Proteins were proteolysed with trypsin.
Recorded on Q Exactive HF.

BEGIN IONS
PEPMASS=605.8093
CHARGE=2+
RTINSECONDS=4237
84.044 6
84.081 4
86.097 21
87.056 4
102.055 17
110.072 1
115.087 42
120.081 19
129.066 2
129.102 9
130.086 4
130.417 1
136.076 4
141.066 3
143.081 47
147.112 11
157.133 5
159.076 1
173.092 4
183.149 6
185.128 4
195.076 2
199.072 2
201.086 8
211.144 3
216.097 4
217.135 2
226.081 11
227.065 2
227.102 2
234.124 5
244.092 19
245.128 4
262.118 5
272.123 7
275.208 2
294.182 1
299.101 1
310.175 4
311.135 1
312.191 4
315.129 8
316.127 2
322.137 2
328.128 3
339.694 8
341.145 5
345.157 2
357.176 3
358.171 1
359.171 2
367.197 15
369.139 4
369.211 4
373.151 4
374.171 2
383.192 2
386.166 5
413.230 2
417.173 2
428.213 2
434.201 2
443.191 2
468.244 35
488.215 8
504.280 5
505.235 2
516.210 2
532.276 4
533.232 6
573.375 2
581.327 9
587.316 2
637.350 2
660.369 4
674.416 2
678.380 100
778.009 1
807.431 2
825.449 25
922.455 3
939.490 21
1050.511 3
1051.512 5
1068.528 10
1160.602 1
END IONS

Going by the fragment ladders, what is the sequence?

From precursor m/z 605.8093 and charge 2+, the neutral mass comes to 1209.604 Da.

y ions: C-terminus first, starting mass water plus a proton (19.018):
y1 147.112: +128.094 = K
y2 310.175: +163.063 = Y
y3 367.197: +57.022 = G
y4 468.244: +101.047 = T
y5 581.327: +113.083 = L/I
y6 678.380: +97.053 = P
y7 825.449: +147.069 = F
y8 939.490: +114.041 = N
y9 1068.528: +129.038 = E
Remainder from the last y ion to MH+: 142.08 = a gap consistent with A + A

We read the b series from the N-terminus, starting from a proton (1.007):
b2 143.081: +142.074 = a gap consistent with A + A
b3 272.123: +129.042 = E
b4 386.166: +114.043 = N
b5 533.232: +147.066 = F

Putting the steps together: [gap 142.074]ENFPLTGYK. This is not a full sequence. L stands for leucine or isoleucine, which have the same mass.

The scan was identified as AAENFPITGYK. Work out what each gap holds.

- AA: calculated 142.074, observed 142.074
Peptide mass: 1209.603 Da (calculated).

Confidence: almost certain
Annotated peaks:
ion	m/z
Imm-E-H2O	84.044
Imm-K-NH3	84.081
Imm-L/I	86.097
Imm-N	87.056
Imm-E	102.055
a2+	115.087
Imm-F	120.081
y1-H2O+	129.102
y1-NH3+	130.086
Imm-Y	136.076
int. TG-H2O	141.066
b2+	143.081
y1+	147.112
int. TG	159.076
int. AE-CO	173.092
int. PI-CO	183.149
int. AE	201.086
int. PI	211.144
int. EN-CO	216.097
int. FP-CO	217.135
int. EN-H2O	226.081
int. NF-CO	234.124
int. EN	244.092
int. FP	245.128
int. NF	262.118
b3+	272.123
int. PIT-H2O	294.182
y2+	310.175
int. PIT	312.191
int. AEN	315.129
int. TGY	322.137
y6++	339.694
a4+	358.171
int. NFP	359.171
y3+	367.197
b4-NH3+	369.139
int. PITG	369.211
b4+	386.166
y7++	413.230
y4+	468.244
int. ENFP	488.215
a5+	505.235
b5-NH3+	516.210
int. PITGY	532.276
b5+	533.232
y5+	581.327
y6-H2O+	660.369
y6+	678.380
y7-H2O+	807.431
y7+	825.449
y8+	939.490
y9-NH3+	1051.512
y9+	1068.528